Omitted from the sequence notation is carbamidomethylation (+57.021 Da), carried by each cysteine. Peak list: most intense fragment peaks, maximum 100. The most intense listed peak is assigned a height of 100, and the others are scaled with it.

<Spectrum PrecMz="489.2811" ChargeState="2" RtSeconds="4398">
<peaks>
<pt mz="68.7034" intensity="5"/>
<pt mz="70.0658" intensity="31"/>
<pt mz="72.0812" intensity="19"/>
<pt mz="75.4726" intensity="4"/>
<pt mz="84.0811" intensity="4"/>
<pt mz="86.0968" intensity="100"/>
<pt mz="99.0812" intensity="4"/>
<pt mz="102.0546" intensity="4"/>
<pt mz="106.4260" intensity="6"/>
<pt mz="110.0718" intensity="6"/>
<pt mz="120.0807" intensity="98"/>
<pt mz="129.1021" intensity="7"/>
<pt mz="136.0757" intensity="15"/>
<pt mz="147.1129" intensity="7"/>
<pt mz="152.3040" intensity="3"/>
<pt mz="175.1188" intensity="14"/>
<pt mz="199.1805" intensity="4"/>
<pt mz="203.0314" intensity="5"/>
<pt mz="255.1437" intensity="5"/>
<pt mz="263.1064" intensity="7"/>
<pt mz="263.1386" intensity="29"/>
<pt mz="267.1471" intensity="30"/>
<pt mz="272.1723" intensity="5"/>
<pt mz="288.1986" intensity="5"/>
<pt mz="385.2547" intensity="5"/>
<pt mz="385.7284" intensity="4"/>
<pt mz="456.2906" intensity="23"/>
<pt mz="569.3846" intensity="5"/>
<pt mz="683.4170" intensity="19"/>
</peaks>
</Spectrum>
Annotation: y1 175.1188, y2 272.1723, y3 385.2547, y4 456.2906, y5 569.3846, y6 683.4170, y2-NH3 255.1437, a2 267.1471, imm. P 70.0658, imm. L/I 86.0968, imm. F 120.0807
Ranked matches: {"FFNIALPR": 0.99}
PTMs: none | Molecular formula: C48H72N12O10 | Theoretical neutral mass: 976.5494 Da | Backbone bonds with an ion: 6 of 7 | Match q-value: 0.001

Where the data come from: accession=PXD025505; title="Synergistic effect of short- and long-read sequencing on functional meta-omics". Proteins co-extracted from frozen feces (Qiagen AllPrep, APP buffer precipitation); 1 µg run into one SDS gel band, in-gel reduction, alkylation and trypsin digestion; nanoLC-MS/MS with a 120 min gradient on a Q Exactive HF, data-dependent top-10. Recorded for this sample: organism: human gut metagenome; material: feces; clinical group: healthy; extract: protein fraction from sequential DNA/RNA/protein extraction, in-gel tryptic digest. The peptides result from digestion with trypsin. Run on Q Exactive HF.